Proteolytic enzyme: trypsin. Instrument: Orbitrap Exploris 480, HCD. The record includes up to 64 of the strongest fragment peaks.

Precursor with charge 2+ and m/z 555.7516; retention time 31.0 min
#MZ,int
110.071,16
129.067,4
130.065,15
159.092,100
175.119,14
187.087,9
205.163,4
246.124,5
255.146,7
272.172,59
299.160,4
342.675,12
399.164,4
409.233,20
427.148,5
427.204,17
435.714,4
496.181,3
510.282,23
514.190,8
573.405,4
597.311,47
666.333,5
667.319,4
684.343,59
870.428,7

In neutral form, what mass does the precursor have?
Subtract 1.00728 from the m/z and multiply the result by 2: 1109.489 Da.

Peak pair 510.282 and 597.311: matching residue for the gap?
Observed difference: 87.029. Matching residue: serine (S). Residue mass: 87.032.

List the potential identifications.
[Gln->pyro-Glu]-QEWSSTHPR
Chance of being right: 0.99
Other possibilities: none found

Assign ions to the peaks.
110.07: H immonium, 159.09: W immonium, 175.12: y1, 255.15: y2-NH3, 272.17: y2, 299.16: y5^2, 342.68: y6^2, 399.16: a3, 409.23: y3, 427.20: y7-NH3^2, 435.71: y7^2, 496.18: b4-H2O, 510.28: y4, 514.19: b4, 597.31: y5, 666.33: y6-H2O, 667.32: y6-NH3, 684.34: y6, 870.43: y7

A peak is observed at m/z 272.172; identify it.
At m/z 272.172 the ion is y2, which denotes the last 2 residues (PR), charge 1+.